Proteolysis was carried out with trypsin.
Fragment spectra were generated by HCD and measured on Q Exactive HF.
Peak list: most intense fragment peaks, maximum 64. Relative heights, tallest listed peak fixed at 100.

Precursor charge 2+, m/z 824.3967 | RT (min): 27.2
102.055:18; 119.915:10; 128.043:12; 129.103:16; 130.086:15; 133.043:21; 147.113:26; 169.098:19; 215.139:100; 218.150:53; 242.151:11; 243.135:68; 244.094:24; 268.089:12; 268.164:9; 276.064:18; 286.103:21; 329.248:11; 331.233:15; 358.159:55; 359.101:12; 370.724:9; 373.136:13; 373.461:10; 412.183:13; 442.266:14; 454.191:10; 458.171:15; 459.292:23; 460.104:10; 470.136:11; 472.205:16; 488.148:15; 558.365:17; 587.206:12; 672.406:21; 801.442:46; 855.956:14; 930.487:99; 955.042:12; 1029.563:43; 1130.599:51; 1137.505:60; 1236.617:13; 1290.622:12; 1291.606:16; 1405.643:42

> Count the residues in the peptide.
14 residues in total.

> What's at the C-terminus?
K = lysine.

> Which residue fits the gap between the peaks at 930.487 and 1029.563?
A difference of 99.076 is observed; it matches valine (V), residue mass 99.068.

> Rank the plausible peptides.
  IEDC[Carbamidomethyl]TVEENVQIAK: firm, 99%

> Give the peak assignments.
102.055: imm(E); 129.103: y1-H2O; 130.086: y1-NH3; 133.043: imm(C(cam)); 147.113: y1; 215.139: a2; 218.150: y2; 242.151: internal-QI; 243.135: b2; 244.094: internal-EN; 276.064: internal-DC[Carbamidomethyl]; 331.233: y3; 358.159: b3; 373.136: internal-EEN; 442.266: y4-NH3; 459.292: y4; 472.205: internal-VEEN; 558.365: y5; 672.406: y6; 801.442: y7; 930.487: y8; 1029.563: y9; 1130.599: y10; 1290.622: y11; 1405.643: y12

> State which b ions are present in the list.
b2 and b3.